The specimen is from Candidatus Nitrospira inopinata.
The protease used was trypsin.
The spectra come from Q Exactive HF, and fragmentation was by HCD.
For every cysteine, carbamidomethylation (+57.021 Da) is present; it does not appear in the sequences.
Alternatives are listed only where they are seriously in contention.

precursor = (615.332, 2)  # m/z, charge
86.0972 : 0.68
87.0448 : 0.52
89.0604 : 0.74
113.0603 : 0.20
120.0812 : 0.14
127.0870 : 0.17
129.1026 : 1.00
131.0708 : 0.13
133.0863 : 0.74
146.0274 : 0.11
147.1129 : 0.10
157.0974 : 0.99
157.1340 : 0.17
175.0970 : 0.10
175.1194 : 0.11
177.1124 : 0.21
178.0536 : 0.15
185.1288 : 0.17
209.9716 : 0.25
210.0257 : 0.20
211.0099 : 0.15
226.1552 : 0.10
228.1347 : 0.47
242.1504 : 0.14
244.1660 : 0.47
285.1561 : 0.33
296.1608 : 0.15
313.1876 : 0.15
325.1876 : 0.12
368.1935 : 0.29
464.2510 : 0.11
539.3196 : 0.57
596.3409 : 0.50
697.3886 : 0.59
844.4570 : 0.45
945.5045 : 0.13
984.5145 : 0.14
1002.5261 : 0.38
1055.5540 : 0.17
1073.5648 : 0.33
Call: (+43.01)-LAGTFTGPPTPK
P(correct): 85%
Other contenders: something else [15%]
Chemical formula: C56H88N14O17 | Explained intensity: 64% | Cleavages seen: 9 of 11 | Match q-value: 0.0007 | Protein: Cytochrome c-554 (cycA, A0A0S4KP21) | Precursor neutral mass: 1228.649 Da | Stretches of unproven order: P8-T10
Fragment ions: 86.0972: imm(L/I) | 120.0812: imm(F) | 129.1026: a1 | 147.1129: y1 | 157.0974: b1 | 226.1552: y2-H2O | 228.1347: b2 | 244.1660: y2 | 285.1561: b3 | 296.1608: internal PPT | 368.1935: b4-H2O | 464.2510: y9-H2O++ | 539.3196: y5 | 596.3409: y6 | 697.3886: y7 | 844.4570: y8 | 945.5045: y9 | 984.5145: y10-H2O | 1002.5261: y10 | 1055.5540: y11-H2O | 1073.5648: y11